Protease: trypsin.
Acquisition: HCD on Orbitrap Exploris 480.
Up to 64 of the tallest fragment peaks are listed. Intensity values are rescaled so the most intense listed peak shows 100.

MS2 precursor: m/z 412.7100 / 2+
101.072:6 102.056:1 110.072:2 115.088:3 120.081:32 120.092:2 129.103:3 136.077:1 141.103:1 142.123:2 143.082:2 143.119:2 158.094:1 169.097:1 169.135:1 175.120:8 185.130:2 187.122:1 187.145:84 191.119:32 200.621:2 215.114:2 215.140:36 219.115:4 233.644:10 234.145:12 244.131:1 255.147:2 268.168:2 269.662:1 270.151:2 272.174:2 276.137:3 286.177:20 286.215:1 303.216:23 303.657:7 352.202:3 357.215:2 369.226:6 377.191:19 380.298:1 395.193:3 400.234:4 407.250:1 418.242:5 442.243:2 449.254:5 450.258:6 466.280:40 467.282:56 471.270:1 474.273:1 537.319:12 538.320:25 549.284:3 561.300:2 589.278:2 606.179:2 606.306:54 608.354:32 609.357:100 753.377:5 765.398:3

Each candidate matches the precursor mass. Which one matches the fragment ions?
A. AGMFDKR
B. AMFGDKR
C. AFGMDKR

AFGMDKR, option C. The matched b and y ions number 5 for A, 5 for B and 10 for C.

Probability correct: 99%
Ion assignments:
* 175.120 = y1
* 303.216 = y2
* 418.242 = y3
* 549.284 = y4
* 606.306 = y5
* 303.657 = y5²⁺
* 753.377 = y6
* 377.191 = y6²⁺
* 219.115 = b2
* 276.137 = b3
* 158.094 = y1-NH3
* 400.234 = y3-H2O
* 589.278 = y5-NH3
* 191.119 = a2
* 120.081 = immonium F